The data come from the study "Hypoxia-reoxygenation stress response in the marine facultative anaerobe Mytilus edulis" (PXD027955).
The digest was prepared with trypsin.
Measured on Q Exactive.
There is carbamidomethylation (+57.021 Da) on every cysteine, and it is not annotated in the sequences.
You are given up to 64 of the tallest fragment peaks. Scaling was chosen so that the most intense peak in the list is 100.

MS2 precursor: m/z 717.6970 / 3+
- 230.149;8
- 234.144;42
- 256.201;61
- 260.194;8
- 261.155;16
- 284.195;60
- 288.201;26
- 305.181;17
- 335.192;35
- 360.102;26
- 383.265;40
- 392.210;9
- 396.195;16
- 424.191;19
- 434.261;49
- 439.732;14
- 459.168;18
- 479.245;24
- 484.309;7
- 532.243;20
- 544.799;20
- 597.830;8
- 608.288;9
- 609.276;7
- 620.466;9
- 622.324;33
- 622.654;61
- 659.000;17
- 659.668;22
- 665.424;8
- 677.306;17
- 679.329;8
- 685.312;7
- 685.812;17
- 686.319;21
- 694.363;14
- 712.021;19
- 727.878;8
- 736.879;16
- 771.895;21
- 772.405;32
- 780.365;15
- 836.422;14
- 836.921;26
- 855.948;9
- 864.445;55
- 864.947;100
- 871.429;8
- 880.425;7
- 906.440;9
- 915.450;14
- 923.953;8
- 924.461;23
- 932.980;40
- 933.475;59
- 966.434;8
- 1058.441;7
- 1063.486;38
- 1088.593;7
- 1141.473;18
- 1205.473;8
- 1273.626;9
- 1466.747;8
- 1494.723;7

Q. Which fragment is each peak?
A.
864.947: y17++ 13C
622.654: y18+++ 13C
933.475: y18++ 13C
864.445: y17++
234.144: y2
932.980: y18++
1063.486: y11
622.324: y18+++
772.405: b15++
836.921: b16++
479.245: y5
924.461: y18-NH3++
771.895: y15++
532.243: y11++
544.799: b10++
424.191: b4
712.021: p-NH3+++
305.181: y3
396.195: a4
736.879: b14++
780.365: y8
439.732: b8++
915.450: b18-NH3++
608.288: y6
1273.626: y13
392.210: y4
679.329: y7
966.434: y10
871.429: b17-H2O++
923.953: b18++
727.878: b14-H2O++
609.276: b6
1088.593: b10
880.425: b17++

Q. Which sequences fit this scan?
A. SAQHGQLRPLPGETAESSASK [confident]